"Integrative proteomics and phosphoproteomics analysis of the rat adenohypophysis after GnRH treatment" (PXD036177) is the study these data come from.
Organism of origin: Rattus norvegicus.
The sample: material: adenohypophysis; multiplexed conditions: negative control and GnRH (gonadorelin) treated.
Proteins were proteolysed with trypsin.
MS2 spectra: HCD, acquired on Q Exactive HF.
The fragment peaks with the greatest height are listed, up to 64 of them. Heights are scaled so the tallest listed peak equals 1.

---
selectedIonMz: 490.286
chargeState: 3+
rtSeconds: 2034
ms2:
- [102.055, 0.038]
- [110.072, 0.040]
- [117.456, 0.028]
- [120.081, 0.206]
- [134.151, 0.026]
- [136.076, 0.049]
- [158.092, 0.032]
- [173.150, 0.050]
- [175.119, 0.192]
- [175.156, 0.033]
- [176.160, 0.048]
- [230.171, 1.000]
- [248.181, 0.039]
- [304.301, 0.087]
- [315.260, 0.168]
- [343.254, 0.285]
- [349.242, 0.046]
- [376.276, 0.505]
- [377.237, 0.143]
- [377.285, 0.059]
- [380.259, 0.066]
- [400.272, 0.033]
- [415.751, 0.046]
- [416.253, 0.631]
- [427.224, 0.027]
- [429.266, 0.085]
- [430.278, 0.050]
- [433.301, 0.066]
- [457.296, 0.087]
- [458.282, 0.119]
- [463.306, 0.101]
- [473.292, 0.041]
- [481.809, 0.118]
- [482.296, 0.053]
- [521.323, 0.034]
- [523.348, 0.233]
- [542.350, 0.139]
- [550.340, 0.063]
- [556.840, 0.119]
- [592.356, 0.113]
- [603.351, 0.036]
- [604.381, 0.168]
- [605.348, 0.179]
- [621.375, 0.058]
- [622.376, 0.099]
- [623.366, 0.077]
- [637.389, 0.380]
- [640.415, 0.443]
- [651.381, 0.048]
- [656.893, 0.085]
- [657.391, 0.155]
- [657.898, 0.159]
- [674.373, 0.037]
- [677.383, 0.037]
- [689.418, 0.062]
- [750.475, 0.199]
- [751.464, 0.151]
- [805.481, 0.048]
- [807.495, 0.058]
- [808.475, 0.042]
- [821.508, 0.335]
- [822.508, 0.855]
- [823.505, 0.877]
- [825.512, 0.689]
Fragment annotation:
230.171  tag ion
376.276  y1
120.081  immonium F
542.350  b3
463.306  y2
429.266  b2
550.340  y3
689.418  b4
651.381  y4
102.055  immonium E
Top candidate: [+229.1629]-AQLFETSSK[+229.1629] (0.90)
Modified residues: a TMT 6/10/11-plex tag on the N-terminus and a TMT 6/10/11-plex tag on K9 | Monoisotopic mass: 1467.8339 Da | Matched intensity: 21% | Bonds covered: 7 of 8 | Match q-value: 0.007 | Protein: RAB24, member RAS oncogene family (Rab24, A0A096MKB0) | Residues: 148-156 | Observed mass: 1467.836 Da